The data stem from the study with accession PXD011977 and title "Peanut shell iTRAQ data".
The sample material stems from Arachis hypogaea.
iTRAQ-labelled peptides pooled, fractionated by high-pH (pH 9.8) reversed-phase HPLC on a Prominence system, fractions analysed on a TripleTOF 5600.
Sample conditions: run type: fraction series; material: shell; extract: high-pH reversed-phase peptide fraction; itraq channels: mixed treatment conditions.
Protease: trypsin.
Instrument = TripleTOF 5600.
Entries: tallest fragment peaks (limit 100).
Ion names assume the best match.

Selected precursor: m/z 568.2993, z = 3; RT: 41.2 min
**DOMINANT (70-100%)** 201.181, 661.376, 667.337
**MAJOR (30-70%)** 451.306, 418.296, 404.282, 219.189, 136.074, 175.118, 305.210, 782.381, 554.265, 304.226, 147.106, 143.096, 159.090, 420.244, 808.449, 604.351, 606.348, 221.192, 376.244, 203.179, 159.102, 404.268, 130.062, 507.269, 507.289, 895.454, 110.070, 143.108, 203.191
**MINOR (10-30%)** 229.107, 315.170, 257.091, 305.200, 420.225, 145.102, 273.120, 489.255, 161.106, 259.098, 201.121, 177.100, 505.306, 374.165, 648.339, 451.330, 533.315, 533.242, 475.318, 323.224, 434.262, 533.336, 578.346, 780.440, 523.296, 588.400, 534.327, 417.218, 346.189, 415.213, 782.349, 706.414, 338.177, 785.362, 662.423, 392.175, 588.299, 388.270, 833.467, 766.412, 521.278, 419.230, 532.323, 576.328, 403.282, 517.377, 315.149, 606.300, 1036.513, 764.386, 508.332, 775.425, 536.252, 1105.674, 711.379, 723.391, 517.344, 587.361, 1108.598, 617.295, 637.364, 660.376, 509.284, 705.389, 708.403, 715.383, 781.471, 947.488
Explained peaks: {"136.074": "imm. Y", "175.118": "y1", "273.120": "y2-NH3", "305.210": "tag ion", "374.165": "y3-NH3", "404.282": "b1", "533.315": "b2", "536.252": "y4-H2O", "554.265": "y4", "604.351": "b3", "661.376": "b4", "667.337": "y5", "782.381": "y6", "808.449": "b5", "895.454": "y7"}
Best hit: [iTRAQ8plex]-VEAGFLDLYTDR
ID confidence: very strong
PTMs: an iTRAQ 8-plex tag on the N-terminus
Formula: C70[13C]7H119N18[15N]O24
Bonds covered: 9 of 11
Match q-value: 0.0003
Residues the ladder does not order: Y9-D11